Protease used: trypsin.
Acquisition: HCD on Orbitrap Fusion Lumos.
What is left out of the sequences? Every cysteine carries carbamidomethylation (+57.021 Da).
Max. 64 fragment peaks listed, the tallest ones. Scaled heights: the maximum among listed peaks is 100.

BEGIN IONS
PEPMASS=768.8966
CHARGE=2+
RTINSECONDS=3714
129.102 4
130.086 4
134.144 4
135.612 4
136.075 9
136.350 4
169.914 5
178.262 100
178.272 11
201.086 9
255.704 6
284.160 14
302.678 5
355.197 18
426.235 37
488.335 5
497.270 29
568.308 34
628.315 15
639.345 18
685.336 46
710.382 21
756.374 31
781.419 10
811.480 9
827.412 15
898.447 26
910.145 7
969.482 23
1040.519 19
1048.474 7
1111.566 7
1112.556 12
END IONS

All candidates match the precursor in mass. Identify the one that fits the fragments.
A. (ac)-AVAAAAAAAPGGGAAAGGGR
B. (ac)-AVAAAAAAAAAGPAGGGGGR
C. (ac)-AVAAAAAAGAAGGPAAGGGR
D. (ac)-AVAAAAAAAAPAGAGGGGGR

(ac)-AVAAAAAAAAAGPAGGGGGR, choice B. Matched b and y ions per candidate: 12 for A, 16 for B, 10 for C and 14 for D.

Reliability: confident
Fragment annotation: b3 284.160; b4 355.197; b5 426.235; b6 497.270; b7 568.308; y8 628.315; b8 639.345; y9 685.336; b9 710.382; y10 756.374; b10 781.419; y11 827.412; y12 898.447; y13 969.482; y14 1040.519; y15 1111.566